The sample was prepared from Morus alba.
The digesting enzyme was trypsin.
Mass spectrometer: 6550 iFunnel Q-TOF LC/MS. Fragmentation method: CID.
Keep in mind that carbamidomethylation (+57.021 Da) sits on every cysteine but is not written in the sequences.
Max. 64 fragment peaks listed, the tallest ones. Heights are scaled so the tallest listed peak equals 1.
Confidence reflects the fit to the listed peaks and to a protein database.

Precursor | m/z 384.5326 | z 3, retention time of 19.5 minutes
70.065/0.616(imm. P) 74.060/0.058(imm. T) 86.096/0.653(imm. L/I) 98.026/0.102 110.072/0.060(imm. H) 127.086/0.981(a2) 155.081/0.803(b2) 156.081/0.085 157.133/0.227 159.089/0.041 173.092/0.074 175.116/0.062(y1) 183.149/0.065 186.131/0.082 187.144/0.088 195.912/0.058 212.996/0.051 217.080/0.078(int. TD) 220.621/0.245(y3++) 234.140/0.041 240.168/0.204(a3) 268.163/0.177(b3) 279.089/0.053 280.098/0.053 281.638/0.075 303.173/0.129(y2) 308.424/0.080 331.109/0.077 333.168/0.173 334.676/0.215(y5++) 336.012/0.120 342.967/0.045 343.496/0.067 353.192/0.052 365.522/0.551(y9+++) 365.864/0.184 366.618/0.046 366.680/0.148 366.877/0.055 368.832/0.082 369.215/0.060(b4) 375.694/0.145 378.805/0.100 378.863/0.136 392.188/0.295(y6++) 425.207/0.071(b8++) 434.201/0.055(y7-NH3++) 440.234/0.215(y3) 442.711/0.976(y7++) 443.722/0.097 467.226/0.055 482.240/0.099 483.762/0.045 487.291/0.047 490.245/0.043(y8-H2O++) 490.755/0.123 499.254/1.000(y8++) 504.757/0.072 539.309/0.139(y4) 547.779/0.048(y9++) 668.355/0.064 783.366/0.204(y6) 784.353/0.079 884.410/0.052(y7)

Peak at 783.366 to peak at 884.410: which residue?
For a gap of 101.044, the match is threonine (T), with residue mass 101.048.

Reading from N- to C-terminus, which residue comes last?
R = arginine.

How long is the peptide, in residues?
Length: 10 residues.

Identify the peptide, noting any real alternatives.
GPITDEVHQR - 0.99